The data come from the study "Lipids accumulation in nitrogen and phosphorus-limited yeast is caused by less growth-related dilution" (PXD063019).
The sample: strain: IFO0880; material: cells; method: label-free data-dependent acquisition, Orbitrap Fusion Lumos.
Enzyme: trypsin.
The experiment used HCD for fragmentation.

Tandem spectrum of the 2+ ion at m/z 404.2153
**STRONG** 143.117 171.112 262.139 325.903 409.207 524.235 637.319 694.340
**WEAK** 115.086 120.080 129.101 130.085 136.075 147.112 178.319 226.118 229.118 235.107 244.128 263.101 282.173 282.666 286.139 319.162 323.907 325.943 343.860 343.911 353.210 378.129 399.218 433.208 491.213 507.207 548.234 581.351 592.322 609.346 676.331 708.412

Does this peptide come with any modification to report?
No.

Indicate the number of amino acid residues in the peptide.
Length: 7 residues.

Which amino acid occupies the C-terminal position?
Residue: lysine (K).

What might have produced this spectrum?
LGIDFDK
Probability correct: 99%

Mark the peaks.
y1 +K = 147.112, y2 +D = 262.139, y3 +F = 409.207, y4 +D = 524.235, y5 +I = 637.319, y5²⁺ = 319.162, y6 +G = 694.340, b2 +LG = 171.112, b4 +ID = 399.218, y1-H2O = 129.101, y1-NH3 = 130.085, y2-H2O = 244.128, y4-NH3 = 507.207, y6-H2O = 676.331, a2 = 143.117, int ID = 229.118, int DF-CO = 235.107, int DF = 263.101, int GID = 286.139, int DFD = 378.129, int GIDF = 433.208, int IDFD = 491.213, imm(F) = 120.080

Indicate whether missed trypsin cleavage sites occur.
None were missed.

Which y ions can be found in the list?
y1, y2, y3, y4, y5 and y6.

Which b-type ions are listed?
b2 and b4.

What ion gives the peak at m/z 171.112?
The signal at m/z 171.112 is annotated b2: the first 2 residues (LG), charge 1+.